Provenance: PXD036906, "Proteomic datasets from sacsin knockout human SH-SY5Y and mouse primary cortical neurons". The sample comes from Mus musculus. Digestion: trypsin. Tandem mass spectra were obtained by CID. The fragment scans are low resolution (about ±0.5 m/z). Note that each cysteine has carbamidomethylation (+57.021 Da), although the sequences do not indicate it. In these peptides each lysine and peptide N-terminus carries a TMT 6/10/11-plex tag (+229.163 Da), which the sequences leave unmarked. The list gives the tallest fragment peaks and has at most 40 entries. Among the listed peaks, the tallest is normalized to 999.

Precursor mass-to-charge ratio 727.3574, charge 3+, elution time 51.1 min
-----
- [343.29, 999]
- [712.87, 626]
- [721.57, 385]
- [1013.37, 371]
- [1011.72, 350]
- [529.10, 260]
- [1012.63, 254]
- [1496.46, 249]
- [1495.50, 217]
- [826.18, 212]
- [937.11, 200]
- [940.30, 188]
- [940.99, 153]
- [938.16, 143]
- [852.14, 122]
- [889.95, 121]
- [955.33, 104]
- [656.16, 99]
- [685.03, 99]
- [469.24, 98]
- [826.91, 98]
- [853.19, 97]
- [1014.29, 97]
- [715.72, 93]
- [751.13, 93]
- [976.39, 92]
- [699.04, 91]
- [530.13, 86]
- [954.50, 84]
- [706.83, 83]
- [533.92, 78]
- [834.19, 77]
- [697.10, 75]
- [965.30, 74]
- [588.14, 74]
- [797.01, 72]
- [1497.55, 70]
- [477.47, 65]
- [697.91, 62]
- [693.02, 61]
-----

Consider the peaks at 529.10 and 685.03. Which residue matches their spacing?
Observed difference: 155.93. Matching residue: arginine (R). Residue mass: 156.10.

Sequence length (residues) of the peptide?
Its length is 16 residues.

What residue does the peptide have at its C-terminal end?
That is arginine (R).

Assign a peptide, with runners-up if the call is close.
ATWYTLTCPGDRPCPR
Estimated confidence: 99%
Close rivals: none in contention

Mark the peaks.
343.29  y5²⁺
721.57  parent-H2O³⁺
529.10  y4
1496.46  b11+i
1495.50  b11
826.18  b12²⁺
940.30  y15²⁺
852.14  b5
889.95  y14²⁺
955.33  b14²⁺
656.16  y11-NH3²⁺ or y11-H2O²⁺
685.03  y5
715.72  y12²⁺
751.13  b4
530.13  y4+i
706.83  y12-NH3²⁺ or y12-H2O²⁺
533.92  b7²⁺
834.19  b5-H2O
965.30  b6
588.14  b3
797.01  y13²⁺
477.47  y8²⁺

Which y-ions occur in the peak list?
y4, y5, y8, y12, y13, y14 and y15.

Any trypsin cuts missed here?
It has none.